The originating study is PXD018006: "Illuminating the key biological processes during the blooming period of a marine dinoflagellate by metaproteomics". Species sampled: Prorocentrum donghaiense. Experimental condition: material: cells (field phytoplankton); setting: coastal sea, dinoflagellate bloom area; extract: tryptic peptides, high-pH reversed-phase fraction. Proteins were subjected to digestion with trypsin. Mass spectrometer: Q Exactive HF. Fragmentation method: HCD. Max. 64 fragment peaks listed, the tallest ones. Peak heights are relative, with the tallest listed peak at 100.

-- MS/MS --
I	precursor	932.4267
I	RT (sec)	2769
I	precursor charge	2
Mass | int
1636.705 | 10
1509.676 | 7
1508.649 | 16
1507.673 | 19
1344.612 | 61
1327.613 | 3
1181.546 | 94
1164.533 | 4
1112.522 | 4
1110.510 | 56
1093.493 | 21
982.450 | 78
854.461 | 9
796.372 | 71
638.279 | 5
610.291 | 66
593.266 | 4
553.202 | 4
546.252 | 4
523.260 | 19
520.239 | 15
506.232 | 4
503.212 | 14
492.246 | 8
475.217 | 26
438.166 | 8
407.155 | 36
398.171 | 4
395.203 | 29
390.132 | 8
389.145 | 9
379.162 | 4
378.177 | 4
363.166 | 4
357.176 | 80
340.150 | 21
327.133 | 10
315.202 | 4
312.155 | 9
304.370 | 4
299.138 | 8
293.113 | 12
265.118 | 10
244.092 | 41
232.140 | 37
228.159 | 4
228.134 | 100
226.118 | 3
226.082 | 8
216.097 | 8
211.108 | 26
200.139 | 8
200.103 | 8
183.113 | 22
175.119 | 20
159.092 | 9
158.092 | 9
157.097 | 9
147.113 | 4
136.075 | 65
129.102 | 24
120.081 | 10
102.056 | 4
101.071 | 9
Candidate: LNEYYAQWWSQYGR (0.99)
Formula: C88H114N22O24
Calculated mass: 1862.8376 Da
Mass error: +0.7 ppm
Matched intensity: 84%
Bond coverage: 12 of 13
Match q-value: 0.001
Source protein: Band 7 domain-containing protein (PCOR1329_LOCUS65912, A0ABN9WBX5)
Position in protein: 747-760
Peak assignments: y1 (175.119); y2 (232.140); y3 (395.203); y4 (523.260); y5 (610.291); y6 (796.372); y7 (982.450); y8 (1110.510); y9 (1181.546); y10 (1344.612); y11 (1507.673); y12 (1636.705); b2 (228.134); b3 (357.176); b4 (520.239); y1-NH3 (158.092); y3-NH3 (378.177); y4-NH3 (506.232); y5-NH3 (593.266); b2-NH3 (211.108); b3-NH3 (340.150); b4-NH3 (503.212); a2 (200.139); a4 (492.246); internal AQ (200.103); internal SQ (216.097); internal NE-H2O (226.082); internal NE (244.092); internal EY-CO (265.118); internal EY (293.113); internal YY-CO (299.138); internal YY (327.133); internal YAQ (363.166); internal SQY (379.162); internal NEY-H2O (389.145); internal YYA (398.171); internal NEY (407.155); imm Q (101.071); imm E (102.056); imm Y (136.075); imm W (159.092)